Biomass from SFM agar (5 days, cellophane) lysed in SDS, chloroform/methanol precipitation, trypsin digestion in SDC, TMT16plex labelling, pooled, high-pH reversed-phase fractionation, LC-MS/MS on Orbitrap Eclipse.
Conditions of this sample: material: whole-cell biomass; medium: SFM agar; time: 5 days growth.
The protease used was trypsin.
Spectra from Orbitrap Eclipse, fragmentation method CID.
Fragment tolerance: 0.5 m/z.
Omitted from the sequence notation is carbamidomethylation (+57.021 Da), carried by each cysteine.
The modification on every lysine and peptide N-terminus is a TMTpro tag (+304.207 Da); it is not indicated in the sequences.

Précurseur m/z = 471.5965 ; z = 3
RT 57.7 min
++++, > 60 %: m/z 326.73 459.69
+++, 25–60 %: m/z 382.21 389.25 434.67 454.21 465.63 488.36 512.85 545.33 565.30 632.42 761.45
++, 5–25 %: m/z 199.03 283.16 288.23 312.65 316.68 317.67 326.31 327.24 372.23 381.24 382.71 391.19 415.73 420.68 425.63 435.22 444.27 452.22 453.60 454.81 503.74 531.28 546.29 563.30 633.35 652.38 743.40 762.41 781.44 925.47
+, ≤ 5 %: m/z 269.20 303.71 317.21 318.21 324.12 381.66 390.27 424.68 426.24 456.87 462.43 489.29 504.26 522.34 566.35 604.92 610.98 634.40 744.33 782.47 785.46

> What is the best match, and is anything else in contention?
M(ox)LSESGVTLR
Match confidence: secure
Also possible: none

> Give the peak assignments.
- 288.23: y2
- 389.25: y3
- 488.36: y4
- 545.33: y5
- 632.42: y6
- 316.68: y6++
- 761.45: y7
- 381.24: y7++
- 424.68: y8++
- 452.22: b1
- 565.30: b2
- 652.38: b3
- 326.73: b3++
- 781.44: b4
- 391.19: b4++
- 434.67: b5++
- 925.47: b6
- 512.85: b7++
- 563.30: b8++
- 743.40: y7-H2O
- 415.73: y8-H2O++
- 454.21: b6-H2O++
- 503.74: b7-H2O++
- 610.98: b9-H2O++
- 465.63: prec-H2O+++
- 390.27: y3 13C
- 489.29: y4 13C
- 546.29: y5 13C
- 566.35: b2 13C
- 633.35: y6 13C
- 744.33: y7-H2O 13C
- 762.41: y7 13C
- 782.47: b4 13C

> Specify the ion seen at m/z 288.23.
m/z 288.23: y2, the last 2 residues (LR), charge 1+.

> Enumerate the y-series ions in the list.
y2, y3, y4, y5, y6, y7 and y8.